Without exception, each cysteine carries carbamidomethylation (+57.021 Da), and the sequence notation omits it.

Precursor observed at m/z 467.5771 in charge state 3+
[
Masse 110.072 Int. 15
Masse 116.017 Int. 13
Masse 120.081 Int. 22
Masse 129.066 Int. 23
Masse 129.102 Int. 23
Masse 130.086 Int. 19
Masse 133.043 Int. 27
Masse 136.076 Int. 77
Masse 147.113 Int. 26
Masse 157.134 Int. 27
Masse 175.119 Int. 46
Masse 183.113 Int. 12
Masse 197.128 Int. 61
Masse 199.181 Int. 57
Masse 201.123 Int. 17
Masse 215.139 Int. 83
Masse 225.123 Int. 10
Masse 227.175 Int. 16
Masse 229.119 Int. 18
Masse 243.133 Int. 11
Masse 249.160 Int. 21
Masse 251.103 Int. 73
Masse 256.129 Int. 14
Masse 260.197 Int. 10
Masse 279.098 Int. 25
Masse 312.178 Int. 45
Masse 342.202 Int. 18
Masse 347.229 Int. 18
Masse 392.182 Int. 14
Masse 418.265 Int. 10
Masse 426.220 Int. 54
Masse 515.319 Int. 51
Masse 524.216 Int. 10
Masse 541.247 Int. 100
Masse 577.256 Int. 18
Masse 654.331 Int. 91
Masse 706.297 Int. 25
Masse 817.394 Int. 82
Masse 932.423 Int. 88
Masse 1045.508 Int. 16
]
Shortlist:
1. EILLDYIDNHR 0.99
Formula: C62H97N17O20
Mass error: -0.1 ppm
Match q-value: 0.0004
Protein match: mRNA-capping enzyme (LOC118281851, A0A2H1VYM1)
Protein's organism: Spodoptera frugiperda
Order not fixed by the main ion series: E1-I2
Interpreted peaks:
[
Masse 110.072 Int. 15 "imm H"
Masse 116.017 Int. 13 "unassigned"
Masse 120.081 Int. 22 "unassigned"
Masse 129.066 Int. 23 "unassigned"
Masse 129.102 Int. 23 "unassigned"
Masse 130.086 Int. 19 "unassigned"
Masse 133.043 Int. 27 "unassigned"
Masse 136.076 Int. 77 "imm Y"
Masse 147.113 Int. 26 "unassigned"
Masse 157.134 Int. 27 "unassigned"
Masse 175.119 Int. 46 "y1"
Masse 183.113 Int. 12 "unassigned"
Masse 197.128 Int. 61 "unassigned"
Masse 199.181 Int. 57 "int IL-CO"
Masse 201.123 Int. 17 "int LD-CO"
Masse 215.139 Int. 83 "a2"
Masse 225.123 Int. 10 "b2-H2O"
Masse 227.175 Int. 16 "int IL"
Masse 229.119 Int. 18 "int LD"
Masse 243.133 Int. 11 "b2"
Masse 249.160 Int. 21 "unassigned"
Masse 251.103 Int. 73 "int DY-CO"
Masse 256.129 Int. 14 "unassigned"
Masse 260.197 Int. 10 "unassigned"
Masse 279.098 Int. 25 "int DY"
Masse 312.178 Int. 45 "y2"
Masse 342.202 Int. 18 "int LLD"
Masse 347.229 Int. 18 "unassigned"
Masse 392.182 Int. 14 "int LDY"
Masse 418.265 Int. 10 "unassigned"
Masse 426.220 Int. 54 "y3"
Masse 515.319 Int. 51 "unassigned"
Masse 524.216 Int. 10 "y4-NH3"
Masse 541.247 Int. 100 "y4"
Masse 577.256 Int. 18 "unassigned"
Masse 654.331 Int. 91 "y5"
Masse 706.297 Int. 25 "unassigned"
Masse 817.394 Int. 82 "y6"
Masse 932.423 Int. 88 "y7"
Masse 1045.508 Int. 16 "y8"
]

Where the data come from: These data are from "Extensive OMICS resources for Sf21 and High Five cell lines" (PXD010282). Species listed for the study: Spodoptera frugiperda and Trichoplusia ni. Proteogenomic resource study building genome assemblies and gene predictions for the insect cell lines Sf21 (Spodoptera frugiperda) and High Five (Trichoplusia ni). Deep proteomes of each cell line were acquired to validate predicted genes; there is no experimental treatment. Recorded for this sample: strain: Sf21; material: cells; extract: tryptic peptides, high pH reversed-phase prefractionated; method: MaxQuant Andromeda peak list, HCD FTMS. Proteins were cut into peptides with trypsin. Fragment peaks have been charge-reduced to 1+ wherever their charge could be determined.